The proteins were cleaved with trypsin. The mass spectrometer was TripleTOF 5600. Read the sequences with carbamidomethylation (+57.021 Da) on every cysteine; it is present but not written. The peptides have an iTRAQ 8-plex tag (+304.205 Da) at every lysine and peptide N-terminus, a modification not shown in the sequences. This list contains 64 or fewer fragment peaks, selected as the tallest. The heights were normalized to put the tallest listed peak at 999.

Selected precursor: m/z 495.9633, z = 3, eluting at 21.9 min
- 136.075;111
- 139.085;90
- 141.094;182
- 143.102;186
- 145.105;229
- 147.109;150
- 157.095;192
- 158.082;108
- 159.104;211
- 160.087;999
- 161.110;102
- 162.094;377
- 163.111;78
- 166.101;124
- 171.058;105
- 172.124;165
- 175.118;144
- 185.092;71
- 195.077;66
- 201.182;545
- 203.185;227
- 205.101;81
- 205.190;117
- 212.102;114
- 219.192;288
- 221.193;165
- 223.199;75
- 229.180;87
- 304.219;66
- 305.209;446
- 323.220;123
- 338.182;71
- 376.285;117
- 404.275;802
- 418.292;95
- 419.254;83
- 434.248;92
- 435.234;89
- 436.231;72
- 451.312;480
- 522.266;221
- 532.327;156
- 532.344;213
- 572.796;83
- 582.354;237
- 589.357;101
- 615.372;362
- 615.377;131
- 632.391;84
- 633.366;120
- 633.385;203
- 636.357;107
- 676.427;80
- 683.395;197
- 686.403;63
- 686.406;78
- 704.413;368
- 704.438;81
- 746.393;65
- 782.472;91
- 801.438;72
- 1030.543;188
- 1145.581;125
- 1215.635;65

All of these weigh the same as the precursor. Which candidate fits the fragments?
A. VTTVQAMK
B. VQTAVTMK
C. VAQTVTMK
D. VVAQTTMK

B
Matched b and y ion counts: 3 for A, 8 for B, 6 for C and 4 for D.

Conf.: confident, 99%
Ion assignments: 451.312 -> y1, 582.354 -> y2, 683.395 -> y3, 782.472 -> y4, 404.275 -> b1, 532.344 -> b2, 633.385 -> b3, 704.413 -> b4, 615.377 -> b3-H2O, 686.406 -> b4-H2O, 376.285 -> a1, 676.427 -> a4, 305.209 -> tag ion